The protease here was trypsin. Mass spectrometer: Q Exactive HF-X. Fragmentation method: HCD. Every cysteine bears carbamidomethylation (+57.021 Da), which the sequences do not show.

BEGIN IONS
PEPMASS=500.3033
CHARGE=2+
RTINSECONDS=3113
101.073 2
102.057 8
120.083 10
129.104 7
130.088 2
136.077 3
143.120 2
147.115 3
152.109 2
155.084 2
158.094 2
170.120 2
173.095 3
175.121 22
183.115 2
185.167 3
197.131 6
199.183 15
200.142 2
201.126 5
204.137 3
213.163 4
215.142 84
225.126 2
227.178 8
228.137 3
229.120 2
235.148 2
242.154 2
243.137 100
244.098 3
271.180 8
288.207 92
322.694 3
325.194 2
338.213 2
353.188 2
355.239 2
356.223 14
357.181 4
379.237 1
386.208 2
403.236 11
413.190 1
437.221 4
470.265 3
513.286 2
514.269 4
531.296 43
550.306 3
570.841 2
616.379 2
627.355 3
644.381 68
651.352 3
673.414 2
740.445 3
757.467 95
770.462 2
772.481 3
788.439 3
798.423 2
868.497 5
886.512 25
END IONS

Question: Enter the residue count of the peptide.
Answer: Number of residues: 8.

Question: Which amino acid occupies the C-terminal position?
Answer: That is arginine (R).

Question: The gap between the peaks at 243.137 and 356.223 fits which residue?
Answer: The difference is 113.086, which corresponds to leucine or isoleucine (L/I), residue mass 113.084.

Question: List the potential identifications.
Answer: LEILQDLR [99%]

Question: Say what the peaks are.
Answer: y1 = 175.121, y2 = 288.207, y3 = 403.236, y4 = 531.296, y5 = 644.381, y5^2 = 322.694, y6 = 757.467, y6^2 = 379.237, y7 = 886.512, b2 = 243.137, b3 = 356.223, y1-NH3 = 158.094, y2-NH3 = 271.180, y3-NH3 = 386.208, y4-H2O = 513.286, y4-NH3 = 514.269, y5-NH3 = 627.355, y6-NH3 = 740.445, y7-H2O = 868.497, b2-H2O = 225.126, b3-H2O = 338.213, a2 = 215.142, internal-IL-CO = 199.183, internal-DL-CO = 201.126, internal-IL = 227.178, internal-DL = 229.120, internal-LQ = 242.154, internal-QD = 244.098, internal-ILQ = 355.239, internal-LQD = 357.181, internal-ILQD = 470.265, Q immonium = 101.073, E immonium = 102.057

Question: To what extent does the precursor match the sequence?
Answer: Referenced to the computed m/z of 500.2953, the error is +16.0 ppm.

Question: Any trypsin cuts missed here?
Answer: Count: 0.